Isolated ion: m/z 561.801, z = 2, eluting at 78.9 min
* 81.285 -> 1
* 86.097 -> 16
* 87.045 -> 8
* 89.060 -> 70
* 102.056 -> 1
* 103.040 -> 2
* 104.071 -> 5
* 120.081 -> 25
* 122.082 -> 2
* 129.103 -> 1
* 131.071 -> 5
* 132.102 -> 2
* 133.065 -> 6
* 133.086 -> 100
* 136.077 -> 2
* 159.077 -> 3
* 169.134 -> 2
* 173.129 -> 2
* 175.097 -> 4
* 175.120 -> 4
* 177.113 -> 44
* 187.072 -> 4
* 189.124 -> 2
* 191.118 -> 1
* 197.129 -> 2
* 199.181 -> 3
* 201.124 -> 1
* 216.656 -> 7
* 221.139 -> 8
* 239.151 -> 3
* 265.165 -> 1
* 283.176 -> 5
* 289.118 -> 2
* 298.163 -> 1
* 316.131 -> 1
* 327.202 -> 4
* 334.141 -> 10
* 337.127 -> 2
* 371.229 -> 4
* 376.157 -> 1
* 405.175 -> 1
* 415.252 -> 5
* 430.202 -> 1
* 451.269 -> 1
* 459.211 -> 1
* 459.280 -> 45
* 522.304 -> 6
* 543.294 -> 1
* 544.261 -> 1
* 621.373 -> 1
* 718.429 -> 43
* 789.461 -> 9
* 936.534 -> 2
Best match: DAFAPVAYLR, 99%
Calculated mass: 1121.5869 Da
Bonds covered: 7 of 9
Protein match: Diphthine--ammonia ligase (DPH6, Q7L8W6)
Location: 232-241
Organism: Homo sapiens
Observed mass: 1121.587 Da
Order not fixed by the main ion series: D1-A2, Y8-L9
What each peak is: 175.120 y1 | 451.269 y3 | 522.304 y4 | 621.373 y5 | 718.429 y6 | 789.461 y7 | 936.534 y8 | 187.072 b2 | 334.141 b3 | 405.175 b4 | 316.131 b3-H2O | 159.077 a2 | 86.097 imm(L/I) | 120.081 imm(F) | 136.077 imm(Y)

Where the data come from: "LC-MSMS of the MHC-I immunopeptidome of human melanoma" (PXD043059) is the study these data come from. Sample from Homo sapiens. The workflow contained no protease digestion step. Acquisition instrument: orbitrap.